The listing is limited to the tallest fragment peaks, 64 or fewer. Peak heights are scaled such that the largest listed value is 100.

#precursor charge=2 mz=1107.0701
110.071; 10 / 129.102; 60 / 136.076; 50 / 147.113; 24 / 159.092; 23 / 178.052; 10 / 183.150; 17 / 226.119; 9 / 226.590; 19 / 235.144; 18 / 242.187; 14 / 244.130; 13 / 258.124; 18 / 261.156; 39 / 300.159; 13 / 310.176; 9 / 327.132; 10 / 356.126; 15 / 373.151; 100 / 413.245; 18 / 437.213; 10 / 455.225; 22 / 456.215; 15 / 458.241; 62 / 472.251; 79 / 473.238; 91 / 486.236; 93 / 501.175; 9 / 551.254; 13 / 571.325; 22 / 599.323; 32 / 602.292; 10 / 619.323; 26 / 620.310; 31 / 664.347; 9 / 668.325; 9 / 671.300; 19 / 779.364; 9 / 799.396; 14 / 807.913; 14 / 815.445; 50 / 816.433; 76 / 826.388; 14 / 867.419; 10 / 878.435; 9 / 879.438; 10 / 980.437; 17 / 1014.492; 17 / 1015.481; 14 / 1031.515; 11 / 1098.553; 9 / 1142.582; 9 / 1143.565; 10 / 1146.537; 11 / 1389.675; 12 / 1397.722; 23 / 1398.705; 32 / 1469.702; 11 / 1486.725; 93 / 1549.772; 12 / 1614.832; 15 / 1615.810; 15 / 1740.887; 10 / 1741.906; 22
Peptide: WADIIKPGSVNTDPVFPN[Deamidated]NK
Confidence: 80%
Next best: WADIIKPGSVN[Deamidated]TDPVFPNNK (20%)
Observed mass: 2212.126 Da
Annotated peaks for the first candidate:
* 147.113 = y1 +K
* 261.156 = y2 +N
* 473.238 = y4 +PN[Deamidated]
* 620.310 = y5 +F
* 816.433 = y7 +PV
* 1146.537 = y10 +NTD
* 1389.675 = y13 +GSV
* 1486.725 = y14 +P
* 1614.832 = y15 +K
* 807.913 = y15²⁺
* 258.124 = b2 +WA
* 373.151 = b3 +D
* 486.236 = b4 +I
* 599.323 = b5 +I
* 1397.722 = b13
* 1740.887 = b16 +PVF
* 129.102 = y1-H2O
* 244.130 = y2-NH3
* 455.225 = y4-H2O
* 456.215 = y4-NH3
* 799.396 = y7-NH3
* 1014.492 = y9-H2O
* 1015.481 = y9-NH3
* 1469.702 = y14-NH3
* 458.241 = a4
* 571.325 = a5
* 1098.553 = precursor-NH3²⁺
* 242.187 = internal IK
* 300.159 = internal ADI
* 327.132 = internal PN[Deamidated]N
* 413.245 = internal ADII
* 159.092 = imm(W)

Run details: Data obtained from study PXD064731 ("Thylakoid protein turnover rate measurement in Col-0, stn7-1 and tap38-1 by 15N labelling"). Material from Arabidopsis thaliana was analysed. Sample details: strain: Col-0; genotype: wild type; treatment: 15N metabolic labelling. The enzyme used for digestion was trypsin. Instrument: Orbitrap Exploris 240; fragmentation: HCD.